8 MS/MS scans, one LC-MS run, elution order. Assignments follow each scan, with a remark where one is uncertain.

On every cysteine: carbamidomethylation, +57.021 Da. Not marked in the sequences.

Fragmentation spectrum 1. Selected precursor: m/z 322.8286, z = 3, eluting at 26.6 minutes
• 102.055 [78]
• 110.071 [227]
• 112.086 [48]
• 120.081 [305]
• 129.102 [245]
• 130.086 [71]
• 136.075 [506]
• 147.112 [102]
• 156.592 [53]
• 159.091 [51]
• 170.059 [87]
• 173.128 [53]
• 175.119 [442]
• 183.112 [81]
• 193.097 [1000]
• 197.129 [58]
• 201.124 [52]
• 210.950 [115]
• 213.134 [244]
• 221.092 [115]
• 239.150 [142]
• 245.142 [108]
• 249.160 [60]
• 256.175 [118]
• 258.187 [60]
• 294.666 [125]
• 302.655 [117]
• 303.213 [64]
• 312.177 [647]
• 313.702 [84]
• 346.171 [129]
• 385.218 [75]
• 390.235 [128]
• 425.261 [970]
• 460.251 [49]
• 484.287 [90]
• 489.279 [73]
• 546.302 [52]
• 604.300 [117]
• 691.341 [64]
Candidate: WMSHLHR
Conf.: doubtful, 35%
Alternatives: WMSLHHR (doubtful, 30%)
The order of two neighbouring residues is in doubt.
Peak identities, assuming the first:
* 175.119 = y1+
* 312.177 = y2+
* 156.592 = y2++
* 425.261 = y3+
* 213.134 = y3++
* 110.071 = H immonium
* 112.086 = R-NH3 immonium
* 159.091 = W immonium

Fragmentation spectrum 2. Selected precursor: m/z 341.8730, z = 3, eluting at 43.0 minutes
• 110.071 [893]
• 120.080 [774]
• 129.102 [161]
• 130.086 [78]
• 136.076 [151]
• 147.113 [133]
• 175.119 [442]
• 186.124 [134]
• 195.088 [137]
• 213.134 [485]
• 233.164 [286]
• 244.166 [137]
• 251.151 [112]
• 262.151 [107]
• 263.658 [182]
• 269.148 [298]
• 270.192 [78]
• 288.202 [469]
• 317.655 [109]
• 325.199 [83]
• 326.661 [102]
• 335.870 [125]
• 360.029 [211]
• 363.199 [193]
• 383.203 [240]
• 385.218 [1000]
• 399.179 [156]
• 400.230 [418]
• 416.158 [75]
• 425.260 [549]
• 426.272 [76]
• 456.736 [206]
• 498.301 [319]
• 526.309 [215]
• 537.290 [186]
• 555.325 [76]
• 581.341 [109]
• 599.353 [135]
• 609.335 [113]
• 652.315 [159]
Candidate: RLDLTHLR
Conf.: confident, 99%
PTMs: none
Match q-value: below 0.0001
Peak identities:
* 175.119 = y1+
* 288.202 = y2+
* 425.260 = y3+
* 213.134 = y3++
* 526.309 = y4+
* 263.658 = y4++
* 270.192 = b2+
* 385.218 = b3+
* 498.301 = b4+
* 599.353 = b5+
* 581.341 = b5-H2O+
* 335.870 = precursor-H2O+++
* 251.151 = internal HL
* 110.071 = H immonium

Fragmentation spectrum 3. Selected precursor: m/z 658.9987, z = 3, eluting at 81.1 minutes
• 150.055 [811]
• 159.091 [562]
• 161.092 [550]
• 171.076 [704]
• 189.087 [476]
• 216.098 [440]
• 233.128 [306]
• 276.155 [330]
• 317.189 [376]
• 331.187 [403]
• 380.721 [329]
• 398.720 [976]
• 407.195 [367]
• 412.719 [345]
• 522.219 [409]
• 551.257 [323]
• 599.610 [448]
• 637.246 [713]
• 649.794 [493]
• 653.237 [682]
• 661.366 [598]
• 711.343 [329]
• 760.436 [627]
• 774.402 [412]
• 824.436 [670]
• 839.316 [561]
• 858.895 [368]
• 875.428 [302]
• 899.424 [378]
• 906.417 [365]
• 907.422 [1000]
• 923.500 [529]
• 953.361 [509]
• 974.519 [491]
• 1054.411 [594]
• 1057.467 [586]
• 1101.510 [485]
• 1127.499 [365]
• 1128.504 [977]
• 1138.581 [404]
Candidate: KEEKEDEISLEDLIER
Conf.: tentative, 60%
Peak identities:
* 774.402 = y6+
* 974.519 = y8+

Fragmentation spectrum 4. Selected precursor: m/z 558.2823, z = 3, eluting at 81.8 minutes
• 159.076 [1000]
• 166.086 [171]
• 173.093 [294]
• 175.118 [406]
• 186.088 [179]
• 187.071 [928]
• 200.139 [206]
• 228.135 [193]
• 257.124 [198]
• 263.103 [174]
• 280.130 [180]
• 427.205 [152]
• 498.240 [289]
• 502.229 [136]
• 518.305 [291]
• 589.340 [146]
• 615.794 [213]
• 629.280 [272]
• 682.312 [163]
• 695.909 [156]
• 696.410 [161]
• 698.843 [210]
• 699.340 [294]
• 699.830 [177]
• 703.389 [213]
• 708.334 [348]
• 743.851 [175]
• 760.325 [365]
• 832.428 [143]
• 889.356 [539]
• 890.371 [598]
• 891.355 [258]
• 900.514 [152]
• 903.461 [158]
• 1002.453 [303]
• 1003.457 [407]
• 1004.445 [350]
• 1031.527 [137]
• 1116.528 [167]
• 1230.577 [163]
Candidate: TAAANAAAGAAENAFRVP
Conf.: fairly confident, 90%
PTMs: none
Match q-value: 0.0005
Peak identities:
* 518.305 = y4+
* 589.340 = y5+
* 703.389 = y6+
* 832.428 = y7+
* 903.461 = y8+
* 1031.527 = y10+
* 173.093 = b2+
* 699.340 = b9+
* 682.312 = b9-NH3+
Further peaks fit a co-eluting peptide: GEAGQNLLEMMAHDR, charge 3, m/z 557.92; its peaks: y1+ 175.118, b2+ 187.071, y3+ 427.205, y4+ 498.240, y5+ 629.280, y6+ 760.325, y7+ 889.356

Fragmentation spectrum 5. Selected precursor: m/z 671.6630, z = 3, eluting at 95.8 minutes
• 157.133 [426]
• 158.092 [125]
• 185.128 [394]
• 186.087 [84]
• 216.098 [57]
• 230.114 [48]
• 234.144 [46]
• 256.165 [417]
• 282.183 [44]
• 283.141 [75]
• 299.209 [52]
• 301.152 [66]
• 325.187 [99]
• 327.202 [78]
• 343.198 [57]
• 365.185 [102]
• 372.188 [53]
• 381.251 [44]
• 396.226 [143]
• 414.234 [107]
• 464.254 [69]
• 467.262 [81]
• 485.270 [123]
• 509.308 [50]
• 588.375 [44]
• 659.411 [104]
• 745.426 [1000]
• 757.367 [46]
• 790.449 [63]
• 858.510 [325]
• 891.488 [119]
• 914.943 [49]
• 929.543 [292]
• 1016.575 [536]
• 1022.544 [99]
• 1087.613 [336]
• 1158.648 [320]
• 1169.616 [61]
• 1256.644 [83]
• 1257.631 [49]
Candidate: NATNVEQSFMTMAAEIKK
Conf.: fairly confident, 90%
PTMs: none
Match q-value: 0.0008
Peak identities:
* 588.375 = y5+
* 659.411 = y6+
* 790.449 = y7+
* 891.488 = y8+
* 1022.544 = y9+
* 1169.616 = y10+
* 1256.644 = y11+
* 757.367 = y13++
* 186.087 = b2+
* 158.092 = a2+

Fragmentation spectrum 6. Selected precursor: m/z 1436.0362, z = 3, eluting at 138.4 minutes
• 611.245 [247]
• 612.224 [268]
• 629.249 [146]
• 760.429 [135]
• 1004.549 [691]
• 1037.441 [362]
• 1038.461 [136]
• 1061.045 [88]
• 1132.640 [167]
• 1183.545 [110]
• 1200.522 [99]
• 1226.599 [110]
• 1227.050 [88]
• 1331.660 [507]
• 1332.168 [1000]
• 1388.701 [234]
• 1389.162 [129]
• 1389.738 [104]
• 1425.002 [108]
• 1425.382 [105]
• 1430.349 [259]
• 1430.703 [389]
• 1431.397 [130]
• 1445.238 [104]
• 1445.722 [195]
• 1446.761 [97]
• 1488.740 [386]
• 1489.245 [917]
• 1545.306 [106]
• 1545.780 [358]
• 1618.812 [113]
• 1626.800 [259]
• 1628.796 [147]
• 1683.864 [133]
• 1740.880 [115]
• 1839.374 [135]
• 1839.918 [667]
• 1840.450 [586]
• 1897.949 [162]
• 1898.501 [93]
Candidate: QQEQDPTNLYISNLPLSMDEQELENMLKPFGQVISTR
Conf.: fairly confident, 90%
PTMs: none
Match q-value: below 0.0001
Peak identities:
* 760.429 = y7+
* 1004.549 = y9+
* 1132.640 = y10+
* 1226.599 = y21++
* 1331.660 = y23++
* 1445.238 = y25++
* 1488.740 = y26++
* 1545.306 = y27++
* 1626.800 = y28++
* 629.249 = b5+
* 611.245 = b5-H2O+
* 612.224 = b5-NH3+
* 1037.441 = b9-NH3+
* 1200.522 = b10-NH3+
* 1430.349 = precursor-NH3+++
* 1332.168 = y23++ 13C
* 1489.245 = y26++ 13C

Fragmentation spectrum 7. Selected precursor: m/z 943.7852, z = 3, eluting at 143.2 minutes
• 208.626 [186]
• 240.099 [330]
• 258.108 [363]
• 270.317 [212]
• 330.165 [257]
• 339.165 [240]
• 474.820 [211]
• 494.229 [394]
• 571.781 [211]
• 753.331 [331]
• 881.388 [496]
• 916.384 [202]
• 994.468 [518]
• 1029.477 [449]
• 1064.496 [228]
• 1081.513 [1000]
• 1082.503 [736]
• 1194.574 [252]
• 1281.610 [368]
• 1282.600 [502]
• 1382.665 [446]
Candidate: EQVDEVTDLLASFTSLSLQMQSMEK
Conf.: fairly confident, 90%
PTMs: none
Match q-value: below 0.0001
Peak identities:
* 494.229 = y4+
* 753.331 = y6+
* 881.388 = y7+
* 994.468 = y8+
* 1081.513 = y9+
* 1194.574 = y10+
* 1281.610 = y11+
* 1382.665 = y12+
* 258.108 = b2+
* 916.384 = b8+
* 1029.477 = b9+
* 1064.496 = y9-NH3+
* 240.099 = b2-H2O+
* 339.165 = b3-H2O+
* 1282.600 = b12-H2O+
* 330.165 = internal EVT

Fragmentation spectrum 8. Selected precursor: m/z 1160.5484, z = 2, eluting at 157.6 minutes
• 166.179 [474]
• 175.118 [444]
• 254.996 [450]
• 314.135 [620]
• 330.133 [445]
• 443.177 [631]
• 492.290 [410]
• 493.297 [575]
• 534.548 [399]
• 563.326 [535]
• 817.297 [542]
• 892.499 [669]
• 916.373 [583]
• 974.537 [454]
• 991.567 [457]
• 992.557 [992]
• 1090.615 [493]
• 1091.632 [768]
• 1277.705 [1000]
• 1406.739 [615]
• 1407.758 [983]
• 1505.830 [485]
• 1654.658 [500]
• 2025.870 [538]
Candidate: [+42.0106]-AAEEEDEVEWVVESIAGFLR
Conf.: fairly confident, 90%
PTMs: acetylation on the N-terminus
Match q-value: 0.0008
Peak identities:
* 175.118 = y1+
* 492.290 = y4+
* 563.326 = y5+
* 892.499 = y8+
* 991.567 = y9+
* 1090.615 = y10+
* 314.135 = b3+
* 443.177 = b4+
* 974.537 = y9-NH3+

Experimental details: The biological material was derived from Cricetulus griseus. Experimental condition: strain: CHO-K1 (monoclonal antibody producing); material: cells; medium: SFM-II; treatment: 37 °C (no shift). Protein cleavage by trypsin. MS instrument: Orbitrap Eclipse | fragmentation: HCD.